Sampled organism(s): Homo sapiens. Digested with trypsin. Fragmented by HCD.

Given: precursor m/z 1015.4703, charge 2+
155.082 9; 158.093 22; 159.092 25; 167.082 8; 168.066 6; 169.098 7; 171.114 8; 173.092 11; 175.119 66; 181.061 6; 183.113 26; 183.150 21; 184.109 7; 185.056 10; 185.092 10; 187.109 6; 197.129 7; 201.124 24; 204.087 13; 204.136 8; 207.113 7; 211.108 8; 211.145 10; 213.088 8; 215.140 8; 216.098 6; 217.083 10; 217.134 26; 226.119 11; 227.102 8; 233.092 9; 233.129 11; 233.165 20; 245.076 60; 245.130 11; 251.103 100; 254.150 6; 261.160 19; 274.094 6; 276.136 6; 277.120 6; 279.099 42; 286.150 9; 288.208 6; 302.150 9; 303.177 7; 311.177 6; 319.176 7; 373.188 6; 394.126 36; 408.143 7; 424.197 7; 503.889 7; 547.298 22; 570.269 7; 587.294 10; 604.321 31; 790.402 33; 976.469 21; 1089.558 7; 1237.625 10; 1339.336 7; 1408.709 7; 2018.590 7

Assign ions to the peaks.
175.119 [y1], 303.177 [y2], 547.298 [y4], 604.321 [y5], 790.402 [y6], 976.469 [y8], 1089.558 [y9], 1408.709 [y12], 279.099 [b2], 394.126 [b3], 158.093 [y1-NH3], 286.150 [y2-NH3], 587.294 [y5-NH3], 251.103 [a2], 155.082 [internal GP], 171.114 [internal LG], 173.092 [internal TA], 183.113 [internal VT-H2O], 201.124 [internal VT], 217.083 [internal DE-CO], 217.134 [internal PF-CO], 233.165 [internal FL-CO], 245.076 [internal DE], 245.130 [internal PF], 261.160 [internal FL], 276.136 [internal FQ], 302.150 [internal GPF], 373.188 [internal PFQ], 408.143 [internal YDE], 159.092 [Imm-W]

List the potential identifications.
DYDEVTAFLGEWGPFQR [0.99]

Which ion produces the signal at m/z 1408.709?
At m/z 1408.709 the ion is y12, which denotes the last 12 residues (TAFLGEWGPFQR), charge 1+.